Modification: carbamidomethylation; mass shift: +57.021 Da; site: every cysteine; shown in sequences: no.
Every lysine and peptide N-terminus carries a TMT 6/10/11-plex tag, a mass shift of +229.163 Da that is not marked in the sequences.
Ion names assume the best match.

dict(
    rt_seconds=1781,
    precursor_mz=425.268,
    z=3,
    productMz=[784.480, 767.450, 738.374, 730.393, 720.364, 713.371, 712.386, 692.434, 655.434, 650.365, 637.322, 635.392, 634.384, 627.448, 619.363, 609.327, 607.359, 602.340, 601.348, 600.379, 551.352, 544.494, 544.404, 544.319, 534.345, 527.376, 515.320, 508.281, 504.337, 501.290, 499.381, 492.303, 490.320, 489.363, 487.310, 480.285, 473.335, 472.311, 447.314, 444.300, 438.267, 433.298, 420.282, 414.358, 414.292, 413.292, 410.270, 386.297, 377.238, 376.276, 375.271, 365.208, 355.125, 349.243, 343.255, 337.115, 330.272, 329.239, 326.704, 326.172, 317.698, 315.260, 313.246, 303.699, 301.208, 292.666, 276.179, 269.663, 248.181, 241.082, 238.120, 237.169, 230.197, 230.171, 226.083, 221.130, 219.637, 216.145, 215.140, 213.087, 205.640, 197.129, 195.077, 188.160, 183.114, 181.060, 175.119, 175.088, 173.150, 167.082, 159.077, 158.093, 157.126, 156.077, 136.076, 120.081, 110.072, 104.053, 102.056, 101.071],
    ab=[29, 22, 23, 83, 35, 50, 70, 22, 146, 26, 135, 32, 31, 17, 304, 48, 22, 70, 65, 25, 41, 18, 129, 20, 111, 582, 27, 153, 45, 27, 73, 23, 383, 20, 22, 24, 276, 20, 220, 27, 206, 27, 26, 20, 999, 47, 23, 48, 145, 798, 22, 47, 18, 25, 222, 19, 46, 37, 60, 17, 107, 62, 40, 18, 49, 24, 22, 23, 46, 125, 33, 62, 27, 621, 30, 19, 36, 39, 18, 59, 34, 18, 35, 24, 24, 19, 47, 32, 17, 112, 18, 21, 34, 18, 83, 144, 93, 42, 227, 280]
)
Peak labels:
376.276,y_1 +K
490.320,y_2 +N
619.363,y_3 +E
343.255,b_1 +L
414.292,b_2 +A
527.376,b_3 +L
655.434,b_4 +Q
784.480,b_5 +E
472.311,y_2-H2O
601.348,y_3-H2O
602.340,y_3-NH3
730.393,y_4-NH3
365.208,y_4-H2O 2+
767.450,b_5-NH3
315.260,a_1
386.297,a_2
499.381,a_3
101.071,imm. Q
102.056,imm. E
230.171,cleaved tag
Peptide candidates:
- LALQENK (0.99)
Molecular formula: C51[13C]8H102N12[15N]2O16
Intensity explained: 56%
Bond coverage: 6 of 6
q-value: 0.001
From protein: Myb-binding protein 1A (Mybbp1a, O35821)
Protein's organism: Rattus norvegicus
Precursor neutral mass: 1272.782 Da
Order not shown by the fragments: none

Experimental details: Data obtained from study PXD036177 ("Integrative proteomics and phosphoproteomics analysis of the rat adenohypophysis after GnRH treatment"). Sample organism: Rattus norvegicus. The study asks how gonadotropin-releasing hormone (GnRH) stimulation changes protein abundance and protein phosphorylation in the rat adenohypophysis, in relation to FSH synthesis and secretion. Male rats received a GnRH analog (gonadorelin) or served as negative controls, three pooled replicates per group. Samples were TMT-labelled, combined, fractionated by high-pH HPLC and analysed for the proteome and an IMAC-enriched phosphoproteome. Conditions of this sample: material: adenohypophysis; multiplexed conditions: negative control and GnRH (gonadorelin) treated. Proteins were proteolysed with trypsin. Acquisition: HCD on Q Exactive HF.